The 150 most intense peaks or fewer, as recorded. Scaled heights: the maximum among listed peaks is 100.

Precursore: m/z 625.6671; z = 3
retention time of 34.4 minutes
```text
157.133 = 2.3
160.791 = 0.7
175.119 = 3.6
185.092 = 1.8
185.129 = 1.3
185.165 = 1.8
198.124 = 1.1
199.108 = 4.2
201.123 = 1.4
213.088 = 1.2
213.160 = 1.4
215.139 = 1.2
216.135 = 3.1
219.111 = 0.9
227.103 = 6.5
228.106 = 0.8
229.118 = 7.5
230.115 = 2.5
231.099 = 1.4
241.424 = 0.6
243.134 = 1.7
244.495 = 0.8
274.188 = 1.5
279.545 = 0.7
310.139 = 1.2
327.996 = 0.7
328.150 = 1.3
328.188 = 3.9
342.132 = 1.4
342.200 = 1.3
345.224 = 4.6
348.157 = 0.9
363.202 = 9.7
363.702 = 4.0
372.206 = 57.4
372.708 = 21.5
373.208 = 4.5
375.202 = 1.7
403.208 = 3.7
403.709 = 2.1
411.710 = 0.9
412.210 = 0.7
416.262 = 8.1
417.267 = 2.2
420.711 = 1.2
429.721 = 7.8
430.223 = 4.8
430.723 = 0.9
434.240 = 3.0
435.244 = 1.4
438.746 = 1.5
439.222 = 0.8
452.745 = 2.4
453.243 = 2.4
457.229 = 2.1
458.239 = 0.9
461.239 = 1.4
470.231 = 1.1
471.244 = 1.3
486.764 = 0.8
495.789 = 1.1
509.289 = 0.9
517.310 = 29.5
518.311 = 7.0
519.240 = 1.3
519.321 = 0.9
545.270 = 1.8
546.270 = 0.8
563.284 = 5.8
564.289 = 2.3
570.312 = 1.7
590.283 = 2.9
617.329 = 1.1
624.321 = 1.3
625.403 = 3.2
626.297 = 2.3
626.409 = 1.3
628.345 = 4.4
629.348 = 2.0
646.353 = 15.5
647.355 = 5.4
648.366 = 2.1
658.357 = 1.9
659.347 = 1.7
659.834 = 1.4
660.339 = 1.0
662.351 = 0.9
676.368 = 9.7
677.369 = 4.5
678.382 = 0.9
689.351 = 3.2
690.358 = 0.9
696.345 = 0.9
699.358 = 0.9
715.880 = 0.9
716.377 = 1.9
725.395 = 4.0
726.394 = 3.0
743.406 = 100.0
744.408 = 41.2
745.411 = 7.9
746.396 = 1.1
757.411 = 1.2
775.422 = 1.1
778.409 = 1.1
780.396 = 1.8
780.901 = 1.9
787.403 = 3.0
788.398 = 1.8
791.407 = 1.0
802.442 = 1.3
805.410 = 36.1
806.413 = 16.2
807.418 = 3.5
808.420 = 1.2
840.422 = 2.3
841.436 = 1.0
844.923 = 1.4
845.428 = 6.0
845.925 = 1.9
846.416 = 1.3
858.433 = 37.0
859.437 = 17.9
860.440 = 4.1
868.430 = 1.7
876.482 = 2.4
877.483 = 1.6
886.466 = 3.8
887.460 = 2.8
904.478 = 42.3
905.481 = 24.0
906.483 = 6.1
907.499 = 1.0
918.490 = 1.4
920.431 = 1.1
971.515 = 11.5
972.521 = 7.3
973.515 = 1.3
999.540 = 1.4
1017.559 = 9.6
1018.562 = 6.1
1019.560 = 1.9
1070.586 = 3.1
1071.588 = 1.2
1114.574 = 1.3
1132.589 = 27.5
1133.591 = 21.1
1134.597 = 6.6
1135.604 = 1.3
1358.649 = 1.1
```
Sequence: SKAFELEVLDPETAAVR (confidence 0.98)
Mods: none
Calculated monoisotopic mass: 1873.9785 Da
Error: +0.5 ppm
Share of listed intensity explained: 90%
Bond coverage: 14 of 16
Observed mass: 1873.979 Da
Order not shown by the fragments: S1-K2, A3-F4
Annotation: 175.12 y1, 185.09 int(DP-CO), 185.17 int(VL-CO), 198.12 b2-H2O, 199.11 b2-NH3, 201.12 int(EV-CO), 213.09 int(DP), 213.16 int(VL), 215.14 int(EL-CO), 216.14 b2, 219.11 int(AF), 227.10 int(PE), 228.11 int(PE) isotope, 229.12 int(EV), 231.10 int(ET), 243.13 int(EL), 274.19 y2, 310.14 int(PET-H2O), 328.15 int(PET), 328.19 int(VLD), 342.13 int(DPE), 342.20 int(LEV), 345.22 y3, 348.16 int(AFE), 363.20 y7-H2O++, 363.70 y7-H2O++ isotope, 372.21 y7++, 372.71 y7++ isotope, 373.21 y7++ 2nd isotope, 403.21 b7++, 403.71 b7++ isotope, 416.26 y4, 417.27 y4 isotope, 420.71 y8-H2O++, 429.72 y8++, 430.22 y8++ isotope, 430.72 y8++ 2nd isotope, 434.24 b4, 435.24 b4 isotope, 452.75 b8++, 453.24 b8++ isotope, 457.23 int(EVLD), 461.24 int(AFEL), 471.24 int(ELEV), 509.29 b9++, 517.31 y5, 518.31 y5 isotope, 545.27 b5-H2O, 546.27 b5-H2O isotope, 563.28 b5, 564.29 b5 isotope, 628.35 y6-H2O, 629.35 y6-H2O isotope, 646.35 y6, 647.36 y6 isotope, 658.36 b6-H2O, 659.35 b6-NH3, 676.37 b6, 677.37 b6 isotope, 725.40 y7-H2O, 726.39 y7-H2O isotope, 743.41 y7, 744.41 y7 isotope, 745.41 y7 2nd isotope, 787.40 b7-H2O, 805.41 b7, 806.41 b7 isotope, 807.42 b7 2nd isotope, 808.42 b7 3rd isotope, 840.42 y8-H2O, 858.43 y8, 859.44 y8 isotope, 860.44 y8 2nd isotope, 876.48 a8, 877.48 a8 isotope, 886.47 b8-H2O, 904.48 b8, 905.48 b8 isotope, 906.48 b8 2nd isotope, 971.52 y9, 972.52 y9 isotope, 1017.56 b9, 1018.56 b9 isotope, 1019.56 b9 2nd isotope, 1070.59 y10, 1071.59 y10 isotope, 1114.57 b10-H2O, 1132.59 b10, 1133.59 b10 isotope, 1134.60 b10 2nd isotope, 1135.60 b10 3rd isotope

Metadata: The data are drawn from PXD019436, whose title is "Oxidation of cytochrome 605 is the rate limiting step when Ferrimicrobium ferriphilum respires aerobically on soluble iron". Species of origin: Ferrimicrobium acidiphilum DSM 19497. Experimental condition: strain: DSM 19497; material: cells. Digested with trypsin. Fragmentation: HCD; instrument: Orbitrap Fusion.